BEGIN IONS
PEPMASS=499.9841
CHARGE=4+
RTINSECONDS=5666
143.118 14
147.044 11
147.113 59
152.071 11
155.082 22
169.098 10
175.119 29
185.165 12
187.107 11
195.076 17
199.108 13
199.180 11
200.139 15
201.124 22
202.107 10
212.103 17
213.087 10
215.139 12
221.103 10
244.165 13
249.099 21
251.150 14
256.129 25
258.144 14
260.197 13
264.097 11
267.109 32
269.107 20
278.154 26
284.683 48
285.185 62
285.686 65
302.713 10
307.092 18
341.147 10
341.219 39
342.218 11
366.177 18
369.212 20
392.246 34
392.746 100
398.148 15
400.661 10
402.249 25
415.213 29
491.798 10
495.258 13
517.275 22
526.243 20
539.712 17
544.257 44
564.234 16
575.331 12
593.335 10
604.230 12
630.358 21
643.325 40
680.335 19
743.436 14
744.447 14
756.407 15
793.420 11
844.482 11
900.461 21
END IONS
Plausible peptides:
1. NPENIEHYDELVEHMK [almost certain, 99%]
Precursor mass error: +3.8 ppm
Share of listed intensity explained: 23%
Cleavages seen: 8 of 15
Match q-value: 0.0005
From protein: Alpha-1,3/1,6-mannosyltransferase ALG2 (algn-2, Q19265)
Position in protein: 258-273
Protein's organism: Caenorhabditis elegans
Assigned peaks: [(147.113, "y1"), (278.154, "y2"), (415.213, "y3"), (544.257, "y4"), (643.325, "y5"), (756.407, "y6"), (212.103, "b2"), (341.147, "b3"), (526.243, "y4-18"), (195.076, "b2-17"), (366.177, "internal VEH"), (398.148, "internal EHM")]

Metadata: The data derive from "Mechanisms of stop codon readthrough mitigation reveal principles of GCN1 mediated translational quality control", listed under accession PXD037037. Species in the dataset: Caenorhabditis elegans and Homo sapiens. The proteins were cleaved with trypsin. MS2 spectra: HCD, acquired on Q Exactive HF.